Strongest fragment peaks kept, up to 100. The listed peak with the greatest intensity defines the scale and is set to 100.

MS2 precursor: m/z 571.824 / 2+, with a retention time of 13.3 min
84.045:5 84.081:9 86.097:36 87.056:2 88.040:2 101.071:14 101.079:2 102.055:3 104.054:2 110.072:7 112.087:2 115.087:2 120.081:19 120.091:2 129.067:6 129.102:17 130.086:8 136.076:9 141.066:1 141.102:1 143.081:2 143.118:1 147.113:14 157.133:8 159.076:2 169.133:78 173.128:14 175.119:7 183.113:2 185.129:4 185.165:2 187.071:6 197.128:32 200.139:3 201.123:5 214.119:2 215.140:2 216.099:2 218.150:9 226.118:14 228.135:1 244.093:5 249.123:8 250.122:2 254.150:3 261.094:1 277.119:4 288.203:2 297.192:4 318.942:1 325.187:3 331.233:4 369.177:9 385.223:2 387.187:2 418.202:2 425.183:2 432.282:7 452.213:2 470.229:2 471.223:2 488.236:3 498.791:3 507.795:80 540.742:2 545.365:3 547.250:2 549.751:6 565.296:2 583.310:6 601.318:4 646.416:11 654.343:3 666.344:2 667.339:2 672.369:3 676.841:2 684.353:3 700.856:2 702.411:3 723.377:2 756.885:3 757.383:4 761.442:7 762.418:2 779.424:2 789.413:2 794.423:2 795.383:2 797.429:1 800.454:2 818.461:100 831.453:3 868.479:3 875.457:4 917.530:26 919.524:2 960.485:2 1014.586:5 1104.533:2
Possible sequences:
1) GAPVGDTLTLAK (99%)
Calculated monoisotopic mass: 1141.6343 Da; Share of listed intensity explained: 72%; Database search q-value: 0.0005; Order taken from the database: G1-A2
Annotation: 84.08 = Imm-K-NH3, 86.10 = Imm-L/I, 88.04 = Imm-D, 101.07 = a2, 129.07 = b2, 129.10 = y1-H2O, 130.09 = y1-NH3, 147.11 = y1, 157.13 = internal LA-CO, 169.13 = internal PV-CO, 185.13 = internal LA, 197.13 = internal PV, 200.14 = y2-H2O, 201.12 = y2-NH3, 215.14 = internal TL, 218.15 = y2, 226.12 = b3, 254.15 = internal PVG, 297.19 = a4, 325.19 = b4, 331.23 = y3, 369.18 = internal PVGD, 387.19 = internal GDTL, 432.28 = y4, 498.79 = y10-H2O²⁺, 507.80 = y10²⁺, 545.37 = y5, 583.31 = internal PVGDTL, 646.42 = y6, 761.44 = y7, 800.45 = y8-H2O, 818.46 = y8, 917.53 = y9, 1014.59 = y10

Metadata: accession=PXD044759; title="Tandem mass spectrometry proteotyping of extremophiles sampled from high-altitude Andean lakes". Conditions of this sample: organism: unclassified Chromatiaceae bacterium; strain: isolate SS13; material: cells. The peptides result from digestion with trypsin. MS used: Q Exactive HF.